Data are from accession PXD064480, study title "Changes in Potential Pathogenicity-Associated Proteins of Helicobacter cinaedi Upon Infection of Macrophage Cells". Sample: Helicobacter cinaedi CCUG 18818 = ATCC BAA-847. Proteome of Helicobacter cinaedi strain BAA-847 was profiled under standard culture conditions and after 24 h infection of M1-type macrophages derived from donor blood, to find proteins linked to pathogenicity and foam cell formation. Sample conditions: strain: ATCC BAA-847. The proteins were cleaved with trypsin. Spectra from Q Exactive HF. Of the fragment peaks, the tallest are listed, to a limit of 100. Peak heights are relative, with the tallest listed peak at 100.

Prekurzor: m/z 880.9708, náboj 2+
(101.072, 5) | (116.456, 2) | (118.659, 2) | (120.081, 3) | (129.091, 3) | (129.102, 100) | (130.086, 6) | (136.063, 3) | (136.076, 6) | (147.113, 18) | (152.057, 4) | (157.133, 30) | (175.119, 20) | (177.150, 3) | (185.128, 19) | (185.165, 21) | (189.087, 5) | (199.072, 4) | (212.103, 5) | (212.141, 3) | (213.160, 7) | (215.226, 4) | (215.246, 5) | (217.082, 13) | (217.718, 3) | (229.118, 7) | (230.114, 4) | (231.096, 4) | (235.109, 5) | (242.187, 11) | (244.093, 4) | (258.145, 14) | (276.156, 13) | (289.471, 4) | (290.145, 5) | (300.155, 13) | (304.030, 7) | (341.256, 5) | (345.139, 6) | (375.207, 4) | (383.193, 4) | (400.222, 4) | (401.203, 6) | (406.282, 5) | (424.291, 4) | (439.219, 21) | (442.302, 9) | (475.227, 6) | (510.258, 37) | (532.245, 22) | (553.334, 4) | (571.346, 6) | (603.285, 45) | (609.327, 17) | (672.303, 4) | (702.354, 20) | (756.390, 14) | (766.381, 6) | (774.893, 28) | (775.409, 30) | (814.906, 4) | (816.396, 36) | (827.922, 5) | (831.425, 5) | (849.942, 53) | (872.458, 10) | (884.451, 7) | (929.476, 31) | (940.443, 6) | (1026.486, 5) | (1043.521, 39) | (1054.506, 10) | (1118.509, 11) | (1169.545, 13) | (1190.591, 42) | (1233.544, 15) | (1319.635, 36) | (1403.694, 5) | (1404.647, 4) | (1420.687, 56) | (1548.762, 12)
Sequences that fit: {"VLKTEFNLNVAGGQDR": "near certain"}
Modifications: none | Formula: C76H125N23O25 | Theoretical neutral mass: 1759.9217 Da | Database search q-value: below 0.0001 | Precursor neutral mass: 1759.927 Da
Fragment matches: y13 (1420.687) | y6 (603.285) | y11 (1190.591) | y10 (1043.521) | y8 (816.396) | y12 (1319.635) | y9 (929.476) | y14++ (774.893) | y5 (532.245) | a2 (185.165) | y7 (702.354) | y1 (175.119) | y14 (1548.762) | int. LK (242.187) | precursor-NH3++ (872.458) | b4 (442.302) | b2 (213.160) | y4 (475.227) | y14-NH3++ (766.381) | b5 (571.346) | b3 (341.256) | imm(Q) (101.072) | y10-NH3 (1026.486) | y2 (290.145) | y15++ (831.425) | b5-H2O (553.334) | int. QD (244.093) | b4-H2O (424.291) | int. TE (231.096) | imm(F) (120.081)
Looks chimeric with: ALDTQDSM(+15.99)QFVAYEK [z=2] - y1 (147.113) | b2 (185.128) | y2 (276.156) | b3 (300.155) | b4 (401.203) | y3 (439.219) | y4 (510.258) | y5 (609.327) | y6 (756.390) | y7 (884.451) | y10 (1233.544)